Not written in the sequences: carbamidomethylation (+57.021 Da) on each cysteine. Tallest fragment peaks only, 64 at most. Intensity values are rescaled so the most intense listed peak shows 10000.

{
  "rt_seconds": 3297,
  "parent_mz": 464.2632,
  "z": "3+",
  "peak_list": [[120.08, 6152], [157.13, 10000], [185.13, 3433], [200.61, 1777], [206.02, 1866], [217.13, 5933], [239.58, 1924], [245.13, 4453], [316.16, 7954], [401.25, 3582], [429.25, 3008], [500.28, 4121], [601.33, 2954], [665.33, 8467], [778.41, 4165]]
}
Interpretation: ALPFAIIGSNM[Oxidation]LK
Assignment confidence: 90%
Lower-ranked matches: -
Modifications: oxidation on M11; Matched intensity: 92%; Taxon: Caenorhabditis elegans; Precursor neutral mass: 1389.768 Da
Ions assigned: 665.33: y6, 778.41: y7, 185.13: b2, 429.25: b4, 500.28: b5, 601.33: y6-64, 157.13: a2, 401.25: a4, 217.13: internal PF-28, 245.13: internal PF, 316.16: internal PFA, 120.08: F immonium

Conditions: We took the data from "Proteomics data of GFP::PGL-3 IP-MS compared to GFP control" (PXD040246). In terms of species, the sample is from Caenorhabditis elegans. The sample: material: embryos; treatment: heat stress (26 °C); extract: GFP-Trap immunoprecipitation. The peptides result from digestion with trypsin. Fragment spectra were generated by HCD and measured on Orbitrap Exploris 480.